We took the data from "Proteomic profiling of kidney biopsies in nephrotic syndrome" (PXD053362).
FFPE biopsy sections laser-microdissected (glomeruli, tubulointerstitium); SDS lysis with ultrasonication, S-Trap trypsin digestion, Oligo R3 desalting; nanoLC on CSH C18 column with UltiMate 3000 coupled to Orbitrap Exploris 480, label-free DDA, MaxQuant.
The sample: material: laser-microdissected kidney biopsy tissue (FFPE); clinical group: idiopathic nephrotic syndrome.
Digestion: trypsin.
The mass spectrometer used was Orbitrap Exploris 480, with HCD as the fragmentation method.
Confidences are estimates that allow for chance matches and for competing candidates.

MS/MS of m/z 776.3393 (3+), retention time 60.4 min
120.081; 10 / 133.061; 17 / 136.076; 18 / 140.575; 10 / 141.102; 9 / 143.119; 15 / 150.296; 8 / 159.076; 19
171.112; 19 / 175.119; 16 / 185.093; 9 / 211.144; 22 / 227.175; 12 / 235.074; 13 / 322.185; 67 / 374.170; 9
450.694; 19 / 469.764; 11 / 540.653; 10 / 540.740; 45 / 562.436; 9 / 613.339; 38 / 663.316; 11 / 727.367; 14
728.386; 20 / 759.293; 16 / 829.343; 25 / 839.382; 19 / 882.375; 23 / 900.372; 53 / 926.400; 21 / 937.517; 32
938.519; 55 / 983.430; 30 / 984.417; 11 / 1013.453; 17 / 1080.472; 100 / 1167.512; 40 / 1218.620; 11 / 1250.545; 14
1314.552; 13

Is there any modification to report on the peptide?
Yes. Present: oxidation on M13 and carbamidomethylation on C18.

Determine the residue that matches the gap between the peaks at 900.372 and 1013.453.
A gap of 113.081 fits leucine or isoleucine (L/I), residue mass 113.084.

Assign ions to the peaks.
ion	m/z
y1 +R	175.119
y2 +F	322.185
y6	839.382
y7 +S	926.400
y8 +G	983.430
y9 +P	1080.472
y9²⁺	540.740
y10 +S	1167.512
y11 +M(ox)	1314.552
b2 +TG	159.076
b10	829.343
b11 +A	900.372
b12 +L	1013.453
y11-CH4SO	1250.545
b11-H2O	882.375
internal SP	185.093
internal M(ox)S	235.074
imm(F)	120.081

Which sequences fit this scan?
TGAGDQGGGQALM(ox)SPGSC(cam)LEDFR
Confidence: 0.99

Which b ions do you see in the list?
b2, b10, b11 and b12.

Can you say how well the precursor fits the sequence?
Theoretical m/z 776.3391; mass error +0.3 ppm.

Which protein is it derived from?
Collagen alpha-4(IV) chain (COL4A4, P53420), residues 1605 to 1627.

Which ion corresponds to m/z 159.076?
The m/z 159.076 peak is b2, meaning the first 2 residues (TG), charge 1+.